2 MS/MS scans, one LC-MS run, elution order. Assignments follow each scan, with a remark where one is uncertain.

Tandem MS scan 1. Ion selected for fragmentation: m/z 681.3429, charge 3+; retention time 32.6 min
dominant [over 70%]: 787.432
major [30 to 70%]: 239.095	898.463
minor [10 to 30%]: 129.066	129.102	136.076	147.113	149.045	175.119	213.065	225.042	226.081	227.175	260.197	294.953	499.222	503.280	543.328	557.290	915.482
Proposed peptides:
1) QNEKEEQQLQGNINELK (probable)
Protein: Early endosome antigen 1 (EEA1, Q15075)
Measured neutral mass: 2041.007 Da
Fragment ions:
ion	m/z
y1	147.113
y2	260.197
y4	503.280
y7	787.432
y8	915.482
y1-H2O	129.102
y8-NH3	898.463
b2-NH3	226.081

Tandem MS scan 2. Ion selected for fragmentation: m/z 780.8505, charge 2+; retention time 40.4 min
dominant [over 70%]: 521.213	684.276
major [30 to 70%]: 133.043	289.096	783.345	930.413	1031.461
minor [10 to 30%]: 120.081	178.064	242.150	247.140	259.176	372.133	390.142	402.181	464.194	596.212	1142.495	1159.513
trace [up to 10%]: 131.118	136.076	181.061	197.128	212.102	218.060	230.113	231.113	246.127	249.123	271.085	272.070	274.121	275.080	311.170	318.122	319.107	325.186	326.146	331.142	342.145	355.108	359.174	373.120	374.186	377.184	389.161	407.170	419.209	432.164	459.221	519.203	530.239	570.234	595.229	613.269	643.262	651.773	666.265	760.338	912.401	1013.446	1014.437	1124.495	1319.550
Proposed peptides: unknown
Measured neutral mass: 1559.686 Da

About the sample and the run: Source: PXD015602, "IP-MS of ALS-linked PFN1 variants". The sample analysed here came from Homo sapiens. The protease used was trypsin. Fragmentation was carried out by HCD, with Q Exactive as the instrument.